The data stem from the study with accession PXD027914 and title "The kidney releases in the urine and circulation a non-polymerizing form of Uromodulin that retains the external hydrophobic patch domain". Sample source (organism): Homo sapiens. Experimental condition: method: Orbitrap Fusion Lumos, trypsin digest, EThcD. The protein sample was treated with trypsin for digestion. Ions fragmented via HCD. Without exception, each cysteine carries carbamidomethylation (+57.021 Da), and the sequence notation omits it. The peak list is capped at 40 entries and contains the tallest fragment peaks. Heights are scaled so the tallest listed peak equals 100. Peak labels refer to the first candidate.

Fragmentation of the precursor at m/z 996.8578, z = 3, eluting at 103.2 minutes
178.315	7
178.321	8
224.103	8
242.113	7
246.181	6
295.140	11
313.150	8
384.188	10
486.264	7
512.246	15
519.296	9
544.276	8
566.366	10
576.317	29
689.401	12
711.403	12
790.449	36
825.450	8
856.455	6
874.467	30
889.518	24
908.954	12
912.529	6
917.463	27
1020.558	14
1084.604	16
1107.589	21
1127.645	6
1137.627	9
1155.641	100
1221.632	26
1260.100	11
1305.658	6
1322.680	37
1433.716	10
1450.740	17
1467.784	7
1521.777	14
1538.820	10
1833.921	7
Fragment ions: b11 (1155.641); y12 (1322.680); y7 (790.449); b8 (874.467); y5 (576.317); y18^2 (917.463); y11 (1221.632); y8 (889.518); y10 (1107.589); y13 (1450.740); b10 (1084.604); internal-PGSAAQ (512.246); y9 (1020.558); y14 (1521.777); y6 (689.401); b7 (711.403); y18-NH3^2 (908.954); b16 (1538.820); y13-NH3 (1433.716); internal-PGSAA (384.188); y4 (519.296); b11-H2O (1137.627); internal-PGS-H2O (224.103); internal-APGS (313.150); internal-PPSVY (544.276); y18 (1833.921); b15 (1467.784); internal-PGS (242.113); b9^2 (486.264); a11 (1127.645); b8-H2O (856.455); y2 (246.181); y12-NH3 (1305.658)
Best hit: KTTPPSVYPLAPGSAAQTNSMVTLGCLVK
ID confidence: 0.99
Chemical formula: C131H218N34O41S2
Theoretical neutral mass: 2987.5460 Da
Mass error: +1.9 ppm
Bond coverage: 17 of 28
Specificity: one end was not made by the enzyme
Residues whose order the peaks leave open: K1-V7, P12-A15, C26-L27, V28-K29